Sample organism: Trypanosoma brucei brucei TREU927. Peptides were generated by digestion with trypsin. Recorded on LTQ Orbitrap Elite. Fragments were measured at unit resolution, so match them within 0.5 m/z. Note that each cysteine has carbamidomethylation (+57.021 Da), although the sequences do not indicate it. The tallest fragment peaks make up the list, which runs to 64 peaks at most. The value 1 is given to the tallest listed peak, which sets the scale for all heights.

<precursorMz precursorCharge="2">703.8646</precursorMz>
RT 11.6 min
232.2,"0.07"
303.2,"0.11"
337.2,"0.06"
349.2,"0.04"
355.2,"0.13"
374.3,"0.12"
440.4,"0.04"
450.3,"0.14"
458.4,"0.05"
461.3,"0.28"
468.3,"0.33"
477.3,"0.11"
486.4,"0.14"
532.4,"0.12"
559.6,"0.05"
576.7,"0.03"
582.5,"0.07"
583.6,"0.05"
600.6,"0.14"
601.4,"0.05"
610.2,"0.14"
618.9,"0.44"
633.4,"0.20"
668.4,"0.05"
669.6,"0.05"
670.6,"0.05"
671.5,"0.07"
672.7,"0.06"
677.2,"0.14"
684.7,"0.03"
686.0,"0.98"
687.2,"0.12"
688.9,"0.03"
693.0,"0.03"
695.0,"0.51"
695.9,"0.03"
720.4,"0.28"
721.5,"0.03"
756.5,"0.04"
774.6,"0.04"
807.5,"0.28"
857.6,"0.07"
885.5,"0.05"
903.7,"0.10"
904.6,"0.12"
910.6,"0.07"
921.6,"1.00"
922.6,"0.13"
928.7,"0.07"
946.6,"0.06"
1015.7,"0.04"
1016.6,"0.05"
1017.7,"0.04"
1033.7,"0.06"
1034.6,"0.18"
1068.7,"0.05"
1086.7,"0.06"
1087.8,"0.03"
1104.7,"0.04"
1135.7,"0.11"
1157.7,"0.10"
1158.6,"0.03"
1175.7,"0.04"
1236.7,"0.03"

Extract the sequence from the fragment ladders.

Since the precursor at m/z 703.8646 has charge 2+, its neutral mass is 1405.715 Da.

y ladder (C-terminus first), start = water + proton (19.018):
y2 232.2: +213.2 = tentatively G + R, or N + V, order unknown
y3 303.2: +71.0 = A
y4 374.3: +71.1 = A
y5 461.3: +87.0 = S
y6 532.4: +71.1 = A
y7 633.4: +101.0 = T
y8 720.4: +87.0 = S
y9 807.5: +87.1 = S
y10 921.6: +114.1 = N
y11 1034.6: +113.0 = L/I
y12 1135.7: +101.1 = T
y13 1236.7: +101.0 = T
Step from the last y ion to MH+: 170.0 = tentatively A + V, or G + L/I, order unknown

b series, N-terminal end first, starting from the mass of a proton (1.007):
b(n) 486.4: +485.4 = residues not identified by this step
b(n) 774.6: +288.2 = tentatively C(+57.02) + K/Q, order unknown
b(n) 946.6: +172.0 = tentatively A + T, or D + G, order unknown
b(n) 1033.7: +87.1 = S
b(n) 1104.7: +71.0 = A
b(n) 1175.7: +71.0 = A
Gap from the last b ion to MH+ - H2O: 213.0 = tentatively G + R, or N + V, order unknown

These singly charged ions give only part of the sequence: <gap 170.0>TTLNSSTASAA<gap 213.2>. Any L could be I.

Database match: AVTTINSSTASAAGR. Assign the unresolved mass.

170.0 Da is AV, whose residues add up to 170.106.
213.2 Da is GR, whose residues add up to 213.123.
The whole peptide comes to 1405.716 Da, against 1405.715 measured.

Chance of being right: 0.99
Ion assignments: 232.2 is y2+ +GR, 303.2 is y3+ +A, 374.3 is y4+ +A, 461.3 is y5+ +S, 532.4 is y6+ +A, 633.4 is y7+ +T, 720.4 is y8+ +S, 807.5 is y9+ +S, 921.6 is y10+ +N, 1034.6 is y11+ +I, 1135.7 is y12+ +T, 1236.7 is y13+ +T, 618.9 is y13++, 668.4 is y14++ +V, 486.4 is b5+, 774.6 is b8+ +NSS, 946.6 is b10+ +TA, 1033.7 is b11+ +S, 1104.7 is b12+ +A, 1175.7 is b13+ +A, 904.6 is y10-NH3+, 355.2 is b4-H2O+, 468.3 is b5-H2O+, 582.5 is b6-H2O+, 756.5 is b8-H2O+, 857.6 is b9-H2O+, 928.7 is b10-H2O+, 1015.7 is b11-H2O+, 1086.7 is b12-H2O+, 1157.7 is b13-H2O+, 458.4 is a5+, 695.0 is precursor-H2O++, 721.5 is y8+ isotope, 922.6 is y10+ isotope, 1087.8 is b12-H2O+ isotope